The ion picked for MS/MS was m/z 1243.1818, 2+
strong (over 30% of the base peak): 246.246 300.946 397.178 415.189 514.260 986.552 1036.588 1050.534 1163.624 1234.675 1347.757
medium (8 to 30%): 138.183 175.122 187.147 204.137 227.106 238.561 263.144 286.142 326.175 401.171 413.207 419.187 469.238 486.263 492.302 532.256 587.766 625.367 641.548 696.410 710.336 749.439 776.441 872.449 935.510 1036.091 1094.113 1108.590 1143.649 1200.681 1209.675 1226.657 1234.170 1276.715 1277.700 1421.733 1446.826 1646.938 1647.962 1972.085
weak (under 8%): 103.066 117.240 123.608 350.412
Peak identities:
175.122 → y1+ +R
492.302 → y4+ +GFL
749.439 → y6+ +KE
935.510 → y8+ +AD
1050.534 → y9+ +D
1163.624 → y10+ +L
1276.715 → y11+ +I
1347.757 → y12+ +A
1446.826 → y13+ +V
1646.938 → y15+ +SL
1972.085 → y18+ +PEV
986.552 → y18++
1036.091 → y19++ +V
415.189 → b4+
514.260 → b5+ +V
397.178 → b4-H2O+
486.263 → a5+
1234.170 → parent-H2O++
1234.675 → parent-NH3++
227.106 → internal PE
286.142 → internal GID
326.175 → internal VPE
413.207 → internal PEVS
625.367 → internal PEVSLV
1036.588 → y19++ isotope
Top candidate: EGIDVPEVSLVAILDADKEGFLR (probable, 90%)
Modified residues: none
Calculated mass: 2484.3112 Da
Share of listed intensity explained: 63%
Bonds covered: 12 of 22
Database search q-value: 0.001
Observed mass: 2484.349 Da
Residues the ladder does not order: E1-D4, P6-V8, S9-L10, A16-D17, K18-E19, G20-L22

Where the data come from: Digested with trypsin. MS2 spectra: HCD, acquired on Q Exactive HF-X.